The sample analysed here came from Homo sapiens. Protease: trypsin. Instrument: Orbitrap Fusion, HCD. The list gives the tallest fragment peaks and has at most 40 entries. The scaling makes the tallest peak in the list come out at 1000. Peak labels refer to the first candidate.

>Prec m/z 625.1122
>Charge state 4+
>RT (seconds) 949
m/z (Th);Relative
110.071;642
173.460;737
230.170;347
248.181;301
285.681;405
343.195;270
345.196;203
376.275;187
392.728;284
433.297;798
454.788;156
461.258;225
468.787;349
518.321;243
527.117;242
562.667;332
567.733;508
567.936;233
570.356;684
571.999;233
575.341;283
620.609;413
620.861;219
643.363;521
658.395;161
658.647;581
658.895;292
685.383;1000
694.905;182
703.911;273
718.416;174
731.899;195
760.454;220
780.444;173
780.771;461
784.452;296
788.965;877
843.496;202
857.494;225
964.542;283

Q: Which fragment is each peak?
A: y1 at 376.275 | y2 at 433.297 | y3 at 570.356 | y3 2+ at 285.681 | y4 at 685.383 | y4 2+ at 343.195 | y5 at 784.452 | y5 2+ at 392.728 | y6 2+ at 461.258 | y12 2+ at 731.899 | y16 3+ at 718.416 | b1 at 345.196 | b4 2+ at 468.787 | b5 2+ at 518.321 | b6 2+ at 575.341 | b9 2+ at 703.911 | b10 2+ at 760.454 | b11 2+ at 788.965 | b12 2+ at 857.494 | b12 3+ at 571.999 | b14 2+ at 964.542 | b14 3+ at 643.363 | b9-H2O 2+ at 694.905 | b11-NH3 2+ at 780.444 | p-H2O 4+ at 620.609 | imm. H at 110.071 | cleaved tag at 230.170 | p-H2O 4+ M+1 at 620.861

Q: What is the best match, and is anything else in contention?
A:
1. (tmt)-DK(tmt)PHVNVGTIGHVDHGK(tmt) (0.99)

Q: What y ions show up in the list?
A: y1, y2, y3, y4, y5, y6, y12 and y16.